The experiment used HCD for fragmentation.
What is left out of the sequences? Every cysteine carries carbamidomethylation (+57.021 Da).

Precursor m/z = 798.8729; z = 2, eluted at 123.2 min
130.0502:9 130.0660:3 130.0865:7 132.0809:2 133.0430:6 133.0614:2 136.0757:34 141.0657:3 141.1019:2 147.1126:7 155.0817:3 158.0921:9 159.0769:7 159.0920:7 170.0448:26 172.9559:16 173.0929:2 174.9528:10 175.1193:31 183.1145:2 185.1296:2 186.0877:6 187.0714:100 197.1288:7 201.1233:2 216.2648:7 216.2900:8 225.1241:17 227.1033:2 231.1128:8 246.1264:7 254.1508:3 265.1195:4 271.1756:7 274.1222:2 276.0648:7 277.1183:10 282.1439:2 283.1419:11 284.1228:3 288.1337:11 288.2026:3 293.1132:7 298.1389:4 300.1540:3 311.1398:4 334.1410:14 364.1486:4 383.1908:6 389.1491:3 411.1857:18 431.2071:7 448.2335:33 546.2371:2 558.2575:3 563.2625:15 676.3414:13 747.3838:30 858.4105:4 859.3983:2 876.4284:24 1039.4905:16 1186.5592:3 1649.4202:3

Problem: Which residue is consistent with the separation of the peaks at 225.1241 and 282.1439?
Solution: Observed difference: 57.0198. Matching residue: glycine (G). Residue mass: 57.0215.

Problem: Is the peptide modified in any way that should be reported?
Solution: Yes, this peptide has cyclisation to pyroglutamate on the N-terminus.

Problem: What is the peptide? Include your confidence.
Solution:
* (-17.03)-QLGEFYEALDCLR - confident

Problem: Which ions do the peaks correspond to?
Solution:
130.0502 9 ?
130.0660 3 ?
130.0865 7 ?
132.0809 2 ?
133.0430 6 Imm-C(cam)
133.0614 2 ?
136.0757 34 Imm-Y
141.0657 3 ?
141.1019 2 ?
147.1126 7 ?
155.0817 3 ?
158.0921 9 y1-NH3
159.0769 7 int. GE-CO
159.0920 7 ?
170.0448 26 ?
172.9559 16 ?
173.0929 2 ?
174.9528 10 ?
175.1193 31 y1
183.1145 2 ?
185.1296 2 int. AL
186.0877 6 ?
187.0714 100 int. GE
197.1288 7 a2
201.1233 2 ?
216.2648 7 ?
216.2900 8 ?
225.1241 17 b2
227.1033 2 ?
231.1128 8 ?
246.1264 7 int. CL-CO
254.1508 3 a3
265.1195 4 b3-NH3
271.1756 7 y2-NH3
274.1222 2 int. CL
276.0648 7 int. DC
277.1183 10 int. EF
282.1439 2 b3
283.1419 11 ?
284.1228 3 ?
288.1337 11 ?
288.2026 3 y2
293.1132 7 int. YE
298.1389 4 ?
300.1540 3 int. LGE
311.1398 4 int. FY
334.1410 14 int. GEF
364.1486 4 int. YEA
383.1908 6 a4
389.1491 3 int. LDC
411.1857 18 b4
431.2071 7 y3-NH3
448.2335 33 y3
546.2371 2 y4-NH3
558.2575 3 b5
563.2625 15 y4
676.3414 13 y5
747.3838 30 y6
858.4105 4 y7-H2O
859.3983 2 y7-NH3
876.4284 24 y7
1039.4905 16 y8
1186.5592 3 y9
1649.4202 3 ?

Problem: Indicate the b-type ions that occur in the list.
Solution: b2, b3, b4 and b5.